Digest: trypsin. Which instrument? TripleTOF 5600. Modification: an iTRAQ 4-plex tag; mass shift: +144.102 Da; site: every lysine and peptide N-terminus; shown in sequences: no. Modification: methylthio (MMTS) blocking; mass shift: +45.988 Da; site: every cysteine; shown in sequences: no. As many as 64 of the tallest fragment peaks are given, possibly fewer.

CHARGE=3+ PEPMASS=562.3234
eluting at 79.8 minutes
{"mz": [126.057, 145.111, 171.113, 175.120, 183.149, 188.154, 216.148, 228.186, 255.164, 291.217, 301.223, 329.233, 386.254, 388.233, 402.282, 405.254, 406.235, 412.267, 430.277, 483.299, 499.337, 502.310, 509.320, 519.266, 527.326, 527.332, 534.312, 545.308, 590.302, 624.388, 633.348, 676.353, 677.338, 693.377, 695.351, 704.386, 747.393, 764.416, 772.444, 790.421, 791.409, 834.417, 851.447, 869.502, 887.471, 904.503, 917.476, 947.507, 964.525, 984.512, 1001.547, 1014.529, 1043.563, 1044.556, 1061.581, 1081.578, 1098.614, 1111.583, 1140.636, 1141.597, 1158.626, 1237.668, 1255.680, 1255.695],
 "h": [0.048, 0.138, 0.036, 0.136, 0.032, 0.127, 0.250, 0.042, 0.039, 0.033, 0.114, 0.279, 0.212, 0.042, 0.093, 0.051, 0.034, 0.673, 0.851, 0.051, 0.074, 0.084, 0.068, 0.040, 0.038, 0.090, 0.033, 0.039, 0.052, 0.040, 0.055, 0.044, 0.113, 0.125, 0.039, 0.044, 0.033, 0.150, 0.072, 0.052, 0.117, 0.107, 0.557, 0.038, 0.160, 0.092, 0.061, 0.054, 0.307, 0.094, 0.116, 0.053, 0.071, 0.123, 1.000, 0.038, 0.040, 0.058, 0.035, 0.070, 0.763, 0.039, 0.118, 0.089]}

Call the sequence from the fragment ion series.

Precursor (3+) at m/z 562.3234: neutral mass 1683.948 Da.

With water plus a proton (19.018) as the starting point, the y ladder from the C-terminus reads:
y1 175.120: +156.102 = R
y ion 693.377: +518.257 = a gap, left open
y ion 764.416: +71.039 = A
y ion 851.447: +87.031 = S
y ion 964.525: +113.078 = L/I
y ion 1061.581: +97.056 = P
y ion 1158.626: +97.045 = P
y ion 1255.695: +97.069 = P
From the last y ion up to MH+: 429.26 = a gap that fits E + R, or V + W, after taking off the terminal +144.10 (order open)

b ions, from the N-terminus, starting at a proton (1.007):
b1 216.148: +215.141 = A with the terminal +144.10
b2 329.233: +113.085 = L/I
b3 430.277: +101.044 = T
b4 527.332: +97.055 = P
b5 624.388: +97.056 = P

The steps fix ALTPPPLSA[518.257 Da]R, where a mass stands for residues that they leave open. Any L could be I.

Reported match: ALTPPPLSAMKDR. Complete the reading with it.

The gap of 518.257 is MK(itraq4)D, calculated 518.264.
Its calculated mass is 1683.959 Da, and the precursor gives 1683.948.

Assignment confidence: confident, 99%
Annotation: y_8+ (1061.581); b_3+ (430.277); y_9+ (1158.626); b_3-H2O+ (412.267); y_6+ (851.447); y_7+ (964.525); b_2+ (329.233); b_1+ (216.148); y_5+ (764.416); y_1+ (175.120); a_1+ (188.154); y_4+ (693.377); y_8-NH3+ (1044.556); y_6-NH3+ (834.417); a_3+ (402.282); b_4+ (527.332); y_10+ (1255.695); a_4+ (499.337); int PLSAMK (772.444); y_8-H2O+ (1043.563); y_9-NH3+ (1141.597); b_4-H2O+ (509.320); y_7-NH3+ (947.507); y_4-NH3+ (676.353); int KD (388.233); b_5+ (624.388); y_10-H2O+ (1237.668); y_3-NH3+ (545.308); y_9-H2O+ (1140.636); y_5-NH3+ (747.393)